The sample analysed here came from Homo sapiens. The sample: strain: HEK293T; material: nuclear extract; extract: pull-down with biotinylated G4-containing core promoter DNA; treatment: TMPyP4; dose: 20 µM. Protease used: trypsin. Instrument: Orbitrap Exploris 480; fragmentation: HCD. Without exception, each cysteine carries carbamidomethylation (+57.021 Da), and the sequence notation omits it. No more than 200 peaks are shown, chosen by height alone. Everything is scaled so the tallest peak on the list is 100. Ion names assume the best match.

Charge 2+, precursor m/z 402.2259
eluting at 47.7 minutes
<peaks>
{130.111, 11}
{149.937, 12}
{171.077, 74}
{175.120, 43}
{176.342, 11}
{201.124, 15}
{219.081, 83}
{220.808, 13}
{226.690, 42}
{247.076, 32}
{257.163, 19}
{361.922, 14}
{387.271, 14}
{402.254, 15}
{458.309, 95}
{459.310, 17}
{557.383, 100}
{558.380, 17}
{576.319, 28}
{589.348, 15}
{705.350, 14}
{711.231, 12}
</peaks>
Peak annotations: 175.120: y_1 +R, 387.271: y_3 +IV, 458.309: y_4 +A, 557.383: y_5 +V, 247.076: b_2 +DM, 257.163: y_2-NH3, 219.081: a_2, 459.310: y_4 iso1
Candidate peptides:
1. DMVAIVR (98%)
PTMs: none; Backbone bonds with an ion: 4 of 6; Species: Homo sapiens; Order not fixed by the main ion series: D1-M2, I5-V6